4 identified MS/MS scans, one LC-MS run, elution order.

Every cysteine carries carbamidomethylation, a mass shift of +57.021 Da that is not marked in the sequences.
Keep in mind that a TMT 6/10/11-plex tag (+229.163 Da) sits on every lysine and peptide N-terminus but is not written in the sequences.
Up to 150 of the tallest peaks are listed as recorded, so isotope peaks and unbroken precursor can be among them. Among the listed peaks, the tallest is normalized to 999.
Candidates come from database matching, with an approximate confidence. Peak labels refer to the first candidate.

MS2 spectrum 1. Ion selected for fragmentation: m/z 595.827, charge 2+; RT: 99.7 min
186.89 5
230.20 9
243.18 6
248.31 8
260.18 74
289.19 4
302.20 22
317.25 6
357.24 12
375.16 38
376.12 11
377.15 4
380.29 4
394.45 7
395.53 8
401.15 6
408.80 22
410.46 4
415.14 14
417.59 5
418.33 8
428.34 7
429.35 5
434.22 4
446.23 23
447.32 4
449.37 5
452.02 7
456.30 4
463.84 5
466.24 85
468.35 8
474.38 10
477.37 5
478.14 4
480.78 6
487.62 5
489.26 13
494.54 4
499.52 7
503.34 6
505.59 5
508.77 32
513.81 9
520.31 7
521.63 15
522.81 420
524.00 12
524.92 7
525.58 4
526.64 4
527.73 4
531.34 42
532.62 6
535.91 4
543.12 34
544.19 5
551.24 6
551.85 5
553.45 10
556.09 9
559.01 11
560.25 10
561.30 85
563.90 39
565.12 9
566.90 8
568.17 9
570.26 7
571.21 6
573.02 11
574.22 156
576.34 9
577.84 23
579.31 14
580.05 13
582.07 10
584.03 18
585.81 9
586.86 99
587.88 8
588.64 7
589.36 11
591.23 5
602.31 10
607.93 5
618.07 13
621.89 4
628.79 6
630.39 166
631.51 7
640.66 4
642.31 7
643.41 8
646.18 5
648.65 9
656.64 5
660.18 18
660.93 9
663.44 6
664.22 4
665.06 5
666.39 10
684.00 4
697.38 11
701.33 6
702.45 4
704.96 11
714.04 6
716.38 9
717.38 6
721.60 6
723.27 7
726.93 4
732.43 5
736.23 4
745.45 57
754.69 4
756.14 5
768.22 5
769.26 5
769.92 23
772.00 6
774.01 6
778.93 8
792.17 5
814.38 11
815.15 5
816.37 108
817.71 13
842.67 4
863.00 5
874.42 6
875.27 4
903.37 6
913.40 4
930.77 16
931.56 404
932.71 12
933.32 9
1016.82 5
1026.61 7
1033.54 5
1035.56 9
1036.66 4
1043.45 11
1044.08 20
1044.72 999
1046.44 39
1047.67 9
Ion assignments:
b8: 1044.72
b7: 931.56
b4: 630.39
b6: 816.37
precursor-H2O 2+: 586.86
y5: 561.30
y2: 260.18
b5: 745.45
b3: 531.34
y3: 375.16
y5-H2O: 543.12
y4: 446.23
b7 isotope: 932.71
y3 isotope: 376.12
b4 isotope: 631.51
y5-H2O isotope: 544.19
y4 isotope: 447.32
Possible peptides: {"STLVDADIQ": 0.99}

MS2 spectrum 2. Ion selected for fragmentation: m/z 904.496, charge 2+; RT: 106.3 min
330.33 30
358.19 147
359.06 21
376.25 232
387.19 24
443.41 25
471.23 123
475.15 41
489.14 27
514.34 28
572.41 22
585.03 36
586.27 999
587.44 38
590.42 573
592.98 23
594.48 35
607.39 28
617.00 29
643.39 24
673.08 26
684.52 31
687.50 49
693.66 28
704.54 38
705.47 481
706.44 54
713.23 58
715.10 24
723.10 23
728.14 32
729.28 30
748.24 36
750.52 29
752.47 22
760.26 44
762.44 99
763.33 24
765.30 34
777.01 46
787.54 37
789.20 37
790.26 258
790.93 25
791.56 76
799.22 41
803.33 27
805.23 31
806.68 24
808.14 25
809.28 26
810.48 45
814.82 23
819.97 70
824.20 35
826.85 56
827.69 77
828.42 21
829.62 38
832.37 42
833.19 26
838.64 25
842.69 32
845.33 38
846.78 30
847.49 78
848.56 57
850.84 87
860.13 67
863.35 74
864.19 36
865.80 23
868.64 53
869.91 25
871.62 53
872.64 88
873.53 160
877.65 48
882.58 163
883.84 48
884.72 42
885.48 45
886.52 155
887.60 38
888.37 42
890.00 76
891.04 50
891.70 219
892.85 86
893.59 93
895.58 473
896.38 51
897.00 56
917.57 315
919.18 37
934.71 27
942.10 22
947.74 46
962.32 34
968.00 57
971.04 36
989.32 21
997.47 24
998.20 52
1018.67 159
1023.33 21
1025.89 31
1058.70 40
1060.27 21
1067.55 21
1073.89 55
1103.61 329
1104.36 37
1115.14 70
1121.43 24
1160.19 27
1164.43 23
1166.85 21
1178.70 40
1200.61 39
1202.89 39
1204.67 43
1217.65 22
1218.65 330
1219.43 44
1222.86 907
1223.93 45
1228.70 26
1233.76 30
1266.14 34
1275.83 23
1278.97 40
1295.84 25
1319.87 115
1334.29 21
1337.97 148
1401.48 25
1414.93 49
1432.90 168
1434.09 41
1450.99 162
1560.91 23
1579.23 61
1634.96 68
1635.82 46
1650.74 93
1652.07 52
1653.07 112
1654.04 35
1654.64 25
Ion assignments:
b3: 586.27
y9: 1222.86
y3: 590.42
y4: 705.47
precursor-H2O 2+: 895.58
b9: 1218.65
b8: 1103.61
y6: 917.57
b5: 790.26
y1: 376.25
b6: 891.70
b11 or y11-H2O: 1432.90
y11: 1450.99
b6-H2O: 873.53
y7: 1018.67
y10: 1337.97
b1: 358.19
b2: 471.23
b10 or y10-H2O: 1319.87
a5: 762.44
b6 isotope: 892.85
y4 isotope: 706.44
y4-H2O: 687.50
y9 isotope: 1223.93
y9-H2O: 1204.67
b9-H2O: 1200.61
b3 isotope: 587.44
a1: 330.33
a2: 443.41
b4: 643.39
b1 isotope: 359.06
Possible peptides: {"QLDGFTPDDTIK": 0.99}

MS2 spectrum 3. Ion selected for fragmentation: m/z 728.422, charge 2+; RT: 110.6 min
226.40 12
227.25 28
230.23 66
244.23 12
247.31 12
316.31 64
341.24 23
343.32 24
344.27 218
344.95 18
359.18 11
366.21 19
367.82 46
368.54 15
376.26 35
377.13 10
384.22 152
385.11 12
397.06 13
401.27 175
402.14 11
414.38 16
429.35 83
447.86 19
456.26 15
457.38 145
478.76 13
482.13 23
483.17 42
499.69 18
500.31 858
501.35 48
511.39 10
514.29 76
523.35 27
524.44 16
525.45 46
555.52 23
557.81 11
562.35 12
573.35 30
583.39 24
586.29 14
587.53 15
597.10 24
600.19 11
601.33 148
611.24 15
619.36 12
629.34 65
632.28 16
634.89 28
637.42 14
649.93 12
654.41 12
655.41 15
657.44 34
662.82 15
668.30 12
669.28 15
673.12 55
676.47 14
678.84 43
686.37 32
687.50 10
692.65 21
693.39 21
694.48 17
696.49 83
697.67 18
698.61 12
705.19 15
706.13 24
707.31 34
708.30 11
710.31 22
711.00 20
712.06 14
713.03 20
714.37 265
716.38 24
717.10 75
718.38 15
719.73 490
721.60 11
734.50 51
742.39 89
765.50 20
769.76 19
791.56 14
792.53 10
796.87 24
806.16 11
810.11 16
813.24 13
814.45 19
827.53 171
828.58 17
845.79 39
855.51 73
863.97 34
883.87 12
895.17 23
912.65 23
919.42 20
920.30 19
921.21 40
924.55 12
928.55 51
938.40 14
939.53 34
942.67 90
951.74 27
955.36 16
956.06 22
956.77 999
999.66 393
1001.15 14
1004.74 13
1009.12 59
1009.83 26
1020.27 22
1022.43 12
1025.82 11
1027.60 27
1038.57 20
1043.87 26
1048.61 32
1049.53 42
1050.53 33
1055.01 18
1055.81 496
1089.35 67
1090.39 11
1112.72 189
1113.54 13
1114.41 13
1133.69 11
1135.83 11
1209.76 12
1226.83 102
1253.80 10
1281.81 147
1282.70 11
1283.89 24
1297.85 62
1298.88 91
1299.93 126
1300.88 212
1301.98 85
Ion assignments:
b7: 956.77
y4: 500.31
b8: 1055.81
precursor-H2O 2+: 719.73
y9: 999.66
b5: 714.37
b1: 344.27
y10: 1112.72
y3: 401.27
b6: 827.53
y3-NH3: 384.22
b4: 601.33
b10: 1281.81
b2: 457.38
y8: 942.67
y6: 742.39
b5-H2O: 696.49
a2: 429.35
b3: 514.29
y7: 855.51
y5: 629.34
a1: 316.31
y4 isotope: 501.35
b7-NH3: 939.53
a4: 573.35
b4-H2O: 583.39
b5-H2O isotope: 697.67
b6 isotope: 828.58
y10 isotope: 1113.54
y3-NH3 isotope: 385.11
b10 isotope: 1282.70
y3 isotope: 402.14
Possible peptides: {"NLGSILQ[+0.9840]VPER": 0.99}

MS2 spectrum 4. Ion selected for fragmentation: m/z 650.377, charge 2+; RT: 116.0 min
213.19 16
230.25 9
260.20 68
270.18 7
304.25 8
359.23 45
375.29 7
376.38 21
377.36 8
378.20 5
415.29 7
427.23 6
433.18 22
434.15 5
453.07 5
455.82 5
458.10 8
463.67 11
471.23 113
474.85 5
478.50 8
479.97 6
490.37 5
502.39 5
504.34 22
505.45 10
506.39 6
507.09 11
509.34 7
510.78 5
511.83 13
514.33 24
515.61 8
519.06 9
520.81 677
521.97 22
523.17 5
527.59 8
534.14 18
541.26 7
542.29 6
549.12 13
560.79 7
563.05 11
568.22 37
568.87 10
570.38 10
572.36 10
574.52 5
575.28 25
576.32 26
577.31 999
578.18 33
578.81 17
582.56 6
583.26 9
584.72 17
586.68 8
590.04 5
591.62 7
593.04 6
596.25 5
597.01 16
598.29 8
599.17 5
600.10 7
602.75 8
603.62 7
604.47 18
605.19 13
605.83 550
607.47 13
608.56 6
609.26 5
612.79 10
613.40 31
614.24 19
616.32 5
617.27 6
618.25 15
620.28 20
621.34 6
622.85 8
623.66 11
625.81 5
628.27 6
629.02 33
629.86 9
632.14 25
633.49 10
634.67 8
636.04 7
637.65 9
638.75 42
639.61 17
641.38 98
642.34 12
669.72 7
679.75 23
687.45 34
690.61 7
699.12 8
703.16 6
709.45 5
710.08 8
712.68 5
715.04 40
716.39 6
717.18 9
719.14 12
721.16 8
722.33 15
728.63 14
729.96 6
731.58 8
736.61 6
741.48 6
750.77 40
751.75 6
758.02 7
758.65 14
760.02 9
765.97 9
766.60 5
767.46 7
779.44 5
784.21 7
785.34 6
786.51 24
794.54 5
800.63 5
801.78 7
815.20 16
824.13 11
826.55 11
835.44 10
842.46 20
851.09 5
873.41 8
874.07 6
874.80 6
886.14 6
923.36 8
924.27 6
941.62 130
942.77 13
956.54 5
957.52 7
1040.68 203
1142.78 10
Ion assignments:
b9: 1040.68
b8: 941.62
precursor-H2O 2+: 641.38
y3: 260.20
y4: 359.23
y8: 687.45
b4: 613.40
y9: 786.51
b3: 514.33
b8 isotope: 942.77
Possible peptides: {"NAVVDGGVVLGA": 0.90}

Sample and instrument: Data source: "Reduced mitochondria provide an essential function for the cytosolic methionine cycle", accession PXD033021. In terms of species, the sample is from Paratrimastix pyriformis. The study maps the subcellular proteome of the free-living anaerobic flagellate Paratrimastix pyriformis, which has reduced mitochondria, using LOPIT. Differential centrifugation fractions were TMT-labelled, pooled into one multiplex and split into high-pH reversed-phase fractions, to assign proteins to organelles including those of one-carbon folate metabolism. Conditions of this sample: material: cells; tmt channels: differential centrifugation subcellular fractions (LOPIT). The proteins had been digested by trypsin. These are CID spectra acquired on Orbitrap Fusion. Fragment m/z values are accurate only to about 0.5.